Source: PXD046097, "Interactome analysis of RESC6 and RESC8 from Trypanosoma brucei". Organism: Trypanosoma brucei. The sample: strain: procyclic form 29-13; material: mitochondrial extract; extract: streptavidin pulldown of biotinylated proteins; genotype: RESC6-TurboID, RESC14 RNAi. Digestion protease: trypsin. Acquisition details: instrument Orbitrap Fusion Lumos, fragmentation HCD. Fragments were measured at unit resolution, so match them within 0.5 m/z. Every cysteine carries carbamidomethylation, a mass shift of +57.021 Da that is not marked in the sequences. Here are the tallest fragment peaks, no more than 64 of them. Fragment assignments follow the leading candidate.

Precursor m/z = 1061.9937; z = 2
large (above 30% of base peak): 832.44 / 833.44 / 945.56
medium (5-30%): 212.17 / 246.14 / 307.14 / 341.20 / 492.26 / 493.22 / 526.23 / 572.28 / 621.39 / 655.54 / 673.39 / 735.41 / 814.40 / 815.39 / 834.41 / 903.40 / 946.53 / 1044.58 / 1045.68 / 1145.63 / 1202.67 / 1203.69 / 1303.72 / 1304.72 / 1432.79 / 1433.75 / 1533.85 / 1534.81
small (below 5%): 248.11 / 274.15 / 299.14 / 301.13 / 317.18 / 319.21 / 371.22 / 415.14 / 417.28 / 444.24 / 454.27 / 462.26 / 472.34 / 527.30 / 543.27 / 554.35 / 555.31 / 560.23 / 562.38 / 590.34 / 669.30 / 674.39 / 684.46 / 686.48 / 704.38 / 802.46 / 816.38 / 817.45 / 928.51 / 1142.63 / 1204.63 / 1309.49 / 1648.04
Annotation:
307.14	y2 +CK
492.26	y4 +GQ
621.39	y5 +E
735.41	y6 +N
832.44	y7 +P
945.56	y8 +L
1044.58	y9 +V
1145.63	y10 +T
1202.67	y11 +G
1303.72	y12 +T
1432.79	y13 +E
1533.85	y14 +T
317.18	b4
590.34	b6 +CL
417.28	y3-H2O
814.40	y7-H2O
815.39	y7-NH3
928.51	y8-NH3
212.17	b3-H2O
299.14	b4-H2O
572.28	b6-H2O
673.39	b7-H2O
802.46	b8-H2O
903.40	b9-H2O
562.38	a6
493.22	y4 13C
816.38	y7-NH3 13C
833.44	y7 13C
946.53	y8 13C
1045.68	y9 13C
1203.69	y11 13C
1304.72	y12 13C
1433.75	y13 13C
1534.81	y14 13C
Candidate sequences:
1. GTASCLTETGTVLPNEGQCK, 99%
PTMs: only the fixed ones
Bonds covered: 13 of 19
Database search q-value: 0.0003
From protein: RanBP2-type domain-containing protein (Tb10.70.1120, Q38B22)
Residues: 481-500
Taxon: Trypanosoma brucei
Residues whose order the peaks leave open: G1-S4, C5-L6, G17-Q18, C19-K20